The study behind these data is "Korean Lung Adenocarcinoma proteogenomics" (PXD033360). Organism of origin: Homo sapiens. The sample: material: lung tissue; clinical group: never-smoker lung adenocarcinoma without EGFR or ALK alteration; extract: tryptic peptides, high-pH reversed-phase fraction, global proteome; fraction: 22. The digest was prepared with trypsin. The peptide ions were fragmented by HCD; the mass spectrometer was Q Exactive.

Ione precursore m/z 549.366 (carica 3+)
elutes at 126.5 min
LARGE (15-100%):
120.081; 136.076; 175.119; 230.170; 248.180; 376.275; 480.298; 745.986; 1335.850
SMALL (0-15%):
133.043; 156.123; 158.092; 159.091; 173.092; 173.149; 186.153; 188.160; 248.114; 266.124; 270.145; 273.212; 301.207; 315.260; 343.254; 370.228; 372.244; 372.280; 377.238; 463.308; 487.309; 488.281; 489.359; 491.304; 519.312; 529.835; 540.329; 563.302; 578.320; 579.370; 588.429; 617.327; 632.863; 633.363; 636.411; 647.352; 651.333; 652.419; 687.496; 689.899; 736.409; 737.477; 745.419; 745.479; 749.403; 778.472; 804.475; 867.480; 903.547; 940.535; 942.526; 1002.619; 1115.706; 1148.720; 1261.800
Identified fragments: 230.170 = whole tag, 315.260 = a1, 343.254 = b1, 372.280 = a2, 376.275 = y1, 480.298 = b5^2+, 487.309 = b3, 489.359 = y2, 529.835 = b6^2+, 579.370 = b7^2+, 588.429 = y3, 652.419 = y8^2+, 687.496 = y4
Best hit: (tmt)-LGSK(tmt)DVVIK(tmt)
Conf.: 99%
PTMs: a TMT 6/10/11-plex tag on the N-terminus, a TMT 6/10/11-plex tag on K4 and a TMT 6/10/11-plex tag on K9 | Chemical formula: C67[13C]12H139N14[15N]3O19 | Bond coverage: 6 of 8 | Protein: Succinate--CoA ligase [ADP-forming] subunit beta, mitochondrial (SUCLA2, Q9P2R7) | Protein positions: 90-98 | Stretches of unproven order: G2-S3, K4-D5